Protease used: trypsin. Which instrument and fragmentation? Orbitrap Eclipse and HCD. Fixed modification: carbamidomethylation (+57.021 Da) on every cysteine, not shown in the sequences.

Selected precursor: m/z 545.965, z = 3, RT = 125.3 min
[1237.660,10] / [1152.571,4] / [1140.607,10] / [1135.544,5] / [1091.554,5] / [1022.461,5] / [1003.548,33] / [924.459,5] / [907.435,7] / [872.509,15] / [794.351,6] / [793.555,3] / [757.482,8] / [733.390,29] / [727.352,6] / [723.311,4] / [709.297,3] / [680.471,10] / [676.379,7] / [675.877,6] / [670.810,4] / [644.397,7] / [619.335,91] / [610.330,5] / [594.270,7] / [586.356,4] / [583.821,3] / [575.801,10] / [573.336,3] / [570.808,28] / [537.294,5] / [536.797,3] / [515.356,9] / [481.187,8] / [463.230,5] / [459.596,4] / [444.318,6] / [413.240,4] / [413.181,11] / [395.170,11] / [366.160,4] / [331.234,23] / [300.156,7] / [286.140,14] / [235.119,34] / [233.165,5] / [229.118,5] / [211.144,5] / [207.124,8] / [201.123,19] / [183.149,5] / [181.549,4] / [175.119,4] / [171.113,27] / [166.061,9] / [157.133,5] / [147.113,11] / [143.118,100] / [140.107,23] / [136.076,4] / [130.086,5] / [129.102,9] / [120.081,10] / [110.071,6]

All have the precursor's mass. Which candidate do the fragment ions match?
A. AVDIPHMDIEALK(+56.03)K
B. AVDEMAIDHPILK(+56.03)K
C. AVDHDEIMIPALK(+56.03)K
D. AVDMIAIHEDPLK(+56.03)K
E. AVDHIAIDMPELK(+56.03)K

A - AVDIPHMDIEALK(+56.03)K. b and y ions matched to peaks: 16 for A, 7 for B, 8 for C, 7 for D and 7 for E.

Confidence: 0.90
Fragment annotation:
  143.118 a2
  619.335 y10++
  235.119 PH internal
  1003.548 y8
  733.390 y12++
  570.808 y9++
  171.113 b2
  331.234 y2
  201.123 DI-CO internal
  872.509 y7
  286.140 b3
  147.113 y1
  1237.660 y10
  1140.607 y9
  515.356 y4
  129.102 y1-H2O
  481.187 PHMD internal
  207.124 PH-CO internal
  757.482 y6
  594.270 PHMDI internal
  676.379 y11++ isotope
  644.397 y5
  444.318 y3
  110.071 imm(H)
  675.877 y11++
  610.330 y10-H2O++
  130.086 y1-NH3
  229.118 DI internal
  211.144 IP internal
  463.230 DIPH internal
  183.149 IP-CO internal
  723.311 PHMDIE internal
  366.160 PHM internal